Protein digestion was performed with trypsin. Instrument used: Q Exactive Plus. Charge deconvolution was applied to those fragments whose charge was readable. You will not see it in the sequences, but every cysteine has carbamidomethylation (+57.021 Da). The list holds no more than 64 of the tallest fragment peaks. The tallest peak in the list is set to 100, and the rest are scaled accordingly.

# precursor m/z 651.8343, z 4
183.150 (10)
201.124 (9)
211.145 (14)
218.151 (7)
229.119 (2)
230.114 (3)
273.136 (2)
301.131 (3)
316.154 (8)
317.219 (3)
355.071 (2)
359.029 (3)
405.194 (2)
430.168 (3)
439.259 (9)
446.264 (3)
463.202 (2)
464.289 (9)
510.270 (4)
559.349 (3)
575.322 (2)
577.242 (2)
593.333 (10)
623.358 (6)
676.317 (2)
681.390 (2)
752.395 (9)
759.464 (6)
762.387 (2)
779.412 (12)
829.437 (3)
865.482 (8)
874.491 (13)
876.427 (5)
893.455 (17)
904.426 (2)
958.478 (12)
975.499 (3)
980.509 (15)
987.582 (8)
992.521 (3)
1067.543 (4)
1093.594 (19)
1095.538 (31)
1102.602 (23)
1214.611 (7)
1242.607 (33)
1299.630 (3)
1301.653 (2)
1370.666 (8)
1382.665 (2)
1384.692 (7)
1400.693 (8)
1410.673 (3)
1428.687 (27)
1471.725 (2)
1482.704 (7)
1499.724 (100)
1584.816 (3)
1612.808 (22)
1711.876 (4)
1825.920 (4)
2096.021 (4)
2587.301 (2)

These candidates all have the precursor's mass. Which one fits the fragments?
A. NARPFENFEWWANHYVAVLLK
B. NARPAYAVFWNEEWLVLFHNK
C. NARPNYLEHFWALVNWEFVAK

Pick C, NARPNYLEHFWALVNWEFVAK. b and y ion matches: 0 for A, 2 for B and 16 for C.

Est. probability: 0.99
What each peak is: y2-NH3 (201.124), y2 (218.151), internal NW-CO (273.136), internal NW (301.131), y3 (317.219), internal FWA (405.194), internal WEF (463.202), y4 (464.289), y5-H2O (575.322), internal NWEF (577.242), y5 (593.333), y6-NH3 (762.387), y6 (779.412), b7 (829.437), y7-NH3 (876.427), y7 (893.455), b8 (958.478), y8-NH3 (975.499), y8 (992.521), a9 (1067.543), b9 (1095.538), a10 (1214.611), b10 (1242.607), a11 (1400.693), b11-H2O (1410.673), b11 (1428.687), a12 (1471.725), b12-NH3 (1482.704), b12 (1499.724), a13 (1584.816), b13 (1612.808), b14 (1711.876), b15 (1825.920)